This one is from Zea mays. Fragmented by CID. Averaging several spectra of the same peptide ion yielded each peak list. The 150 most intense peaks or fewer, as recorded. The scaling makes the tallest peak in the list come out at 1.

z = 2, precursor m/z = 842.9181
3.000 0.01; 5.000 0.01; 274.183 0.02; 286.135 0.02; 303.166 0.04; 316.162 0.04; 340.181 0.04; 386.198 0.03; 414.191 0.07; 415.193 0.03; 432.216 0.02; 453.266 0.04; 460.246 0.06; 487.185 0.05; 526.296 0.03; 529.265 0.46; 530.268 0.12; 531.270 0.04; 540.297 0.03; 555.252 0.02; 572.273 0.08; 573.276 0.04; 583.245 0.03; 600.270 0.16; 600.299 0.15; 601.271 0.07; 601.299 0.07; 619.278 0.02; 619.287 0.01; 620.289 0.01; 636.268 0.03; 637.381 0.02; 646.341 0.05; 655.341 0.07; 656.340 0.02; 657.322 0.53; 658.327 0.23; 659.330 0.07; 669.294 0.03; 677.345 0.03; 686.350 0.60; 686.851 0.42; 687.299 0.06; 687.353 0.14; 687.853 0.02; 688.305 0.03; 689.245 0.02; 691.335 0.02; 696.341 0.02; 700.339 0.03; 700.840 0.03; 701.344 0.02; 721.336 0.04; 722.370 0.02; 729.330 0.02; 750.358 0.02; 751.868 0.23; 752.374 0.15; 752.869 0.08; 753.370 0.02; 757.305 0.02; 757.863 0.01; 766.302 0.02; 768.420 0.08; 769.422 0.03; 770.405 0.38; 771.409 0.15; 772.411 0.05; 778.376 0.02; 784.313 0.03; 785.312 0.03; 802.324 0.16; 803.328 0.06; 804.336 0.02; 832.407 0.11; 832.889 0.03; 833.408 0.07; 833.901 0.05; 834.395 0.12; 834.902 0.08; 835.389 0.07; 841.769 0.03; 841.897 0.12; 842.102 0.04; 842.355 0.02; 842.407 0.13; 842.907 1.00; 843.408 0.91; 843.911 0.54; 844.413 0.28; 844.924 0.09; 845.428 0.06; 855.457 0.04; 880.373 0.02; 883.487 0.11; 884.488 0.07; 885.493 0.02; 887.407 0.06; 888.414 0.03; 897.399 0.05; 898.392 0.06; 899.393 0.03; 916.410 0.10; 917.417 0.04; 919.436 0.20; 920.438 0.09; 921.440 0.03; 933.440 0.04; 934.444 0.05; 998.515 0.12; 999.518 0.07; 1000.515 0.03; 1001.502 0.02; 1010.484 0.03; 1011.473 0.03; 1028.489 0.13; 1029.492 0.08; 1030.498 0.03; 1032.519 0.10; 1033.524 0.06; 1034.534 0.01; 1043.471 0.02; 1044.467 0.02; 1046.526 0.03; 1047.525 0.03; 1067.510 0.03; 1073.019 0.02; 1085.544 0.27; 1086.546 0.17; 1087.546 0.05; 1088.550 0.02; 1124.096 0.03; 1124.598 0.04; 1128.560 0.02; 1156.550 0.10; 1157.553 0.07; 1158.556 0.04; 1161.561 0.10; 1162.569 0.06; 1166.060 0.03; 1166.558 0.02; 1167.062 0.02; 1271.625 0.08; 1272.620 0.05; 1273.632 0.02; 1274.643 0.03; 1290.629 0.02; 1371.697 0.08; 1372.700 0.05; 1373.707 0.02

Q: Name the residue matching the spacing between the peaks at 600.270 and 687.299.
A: The peaks are 87.029 apart, matching serine (S) with residue mass 87.032.

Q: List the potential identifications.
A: IGDQWSDILGAPEGAR
Probability correct: 99%
Other possibilities: -

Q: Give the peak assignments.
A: 286.14 b3, 386.20 a4, 414.19 b4, 415.19 b4 isotope, 432.22 y4, 487.19 int. GDQW, 529.27 y5, 530.27 y5 isotope, 531.27 y5 2nd isotope, 572.27 a5, 573.28 a5 isotope, 583.25 b5-NH3, 600.27 b5, 600.30 y6, 601.27 b5 isotope, 601.30 y6 isotope, 657.32 y7, 658.33 y7 isotope, 659.33 y7 2nd isotope, 669.29 b6-H2O, 687.30 b6, 688.31 b6 isotope, 691.34 y13-H2O++, 700.34 y13++, 700.84 y13++ isotope, 701.34 y13++ 2nd isotope, 757.86 y14++, 770.41 y8, 771.41 y8 isotope, 772.41 y8 2nd isotope, 784.31 b7-H2O, 785.31 b7-H2O isotope, 802.32 b7, 803.33 b7 isotope, 804.34 b7 2nd isotope, 834.40 p-NH3++, 834.90 p-NH3++ isotope, 842.91 p++, 843.41 p++ isotope, 843.91 p++ 2nd isotope, 844.41 p++ 3rd isotope, 883.49 y9, 884.49 y9 isotope, 885.49 y9 2nd isotope, 897.40 b8-H2O, 898.39 b8-NH3, 899.39 b8-NH3 isotope, 998.52 y10, 999.52 y10 isotope, 1000.52 y10 2nd isotope, 1001.50 y10 3rd isotope, 1010.48 b9-H2O, 1011.47 b9-NH3, 1028.49 b9, 1029.49 b9 isotope, 1030.50 b9 2nd isotope, 1067.51 b10-H2O, 1128.56 a11, 1156.55 b11, 1157.55 b11 isotope, 1158.56 b11 2nd isotope, 1271.63 y12, 1272.62 y12 isotope, 1273.63 y12 2nd isotope

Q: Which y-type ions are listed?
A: y4, y5, y6, y7, y8, y9, y10, y12, y13 and y14.

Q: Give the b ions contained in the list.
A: b3, b4, b5, b6, b7, b9 and b11.

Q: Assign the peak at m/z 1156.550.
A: The ion at m/z 1156.550 is b11, corresponding to the first 11 residues (IGDQWSDILGA), charge 1+.